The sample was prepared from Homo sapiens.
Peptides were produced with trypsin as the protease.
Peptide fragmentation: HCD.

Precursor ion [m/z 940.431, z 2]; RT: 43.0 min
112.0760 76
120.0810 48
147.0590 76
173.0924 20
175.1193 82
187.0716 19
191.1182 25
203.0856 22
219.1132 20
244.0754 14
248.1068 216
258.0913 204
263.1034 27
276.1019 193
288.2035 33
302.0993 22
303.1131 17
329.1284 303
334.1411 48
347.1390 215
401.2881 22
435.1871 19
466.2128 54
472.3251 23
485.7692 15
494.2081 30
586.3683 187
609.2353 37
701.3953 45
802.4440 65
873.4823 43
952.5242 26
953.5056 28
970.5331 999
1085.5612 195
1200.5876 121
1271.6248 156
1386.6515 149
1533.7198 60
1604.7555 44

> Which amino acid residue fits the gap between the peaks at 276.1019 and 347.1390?
The two peaks differ by 71.0371; this matches alanine (A), residue mass 71.0371.

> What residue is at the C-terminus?
Arginine [R].

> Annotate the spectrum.
120.0810 (immonium F) | 147.0590 (a1) | 173.0924 (internal TA) | 175.1193 (y1) | 187.0716 (internal DA) | 191.1182 (internal AF-CO) | 219.1132 (internal AF) | 248.1068 (a2) | 258.0913 (b2-H2O) | 263.1034 (internal FD) | 276.1019 (b2) | 288.2035 (y2) | 302.0993 (internal DAD) | 329.1284 (b3-H2O) | 334.1411 (internal AFD) | 347.1390 (b3) | 401.2881 (y3) | 435.1871 (internal TAFD) | 466.2128 (a4) | 472.3251 (y4) | 485.7692 (y9++) | 494.2081 (b4) | 586.3683 (y5) | 609.2353 (b5) | 701.3953 (y6) | 802.4440 (y7) | 873.4823 (y8) | 952.5242 (y9-H2O) | 953.5056 (y9-NH3) | 970.5331 (y9) | 1085.5612 (y10) | 1200.5876 (y11) | 1271.6248 (y12) | 1386.6515 (y13) | 1533.7198 (y14) | 1604.7555 (y15)

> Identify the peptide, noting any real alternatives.
(+43.01)-MTAFDADDPATDNALLR - 99%

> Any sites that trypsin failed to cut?
No.

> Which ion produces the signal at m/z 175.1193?
You are looking at y1 at m/z 175.1193, which corresponds to the last residue (R), charge 1+.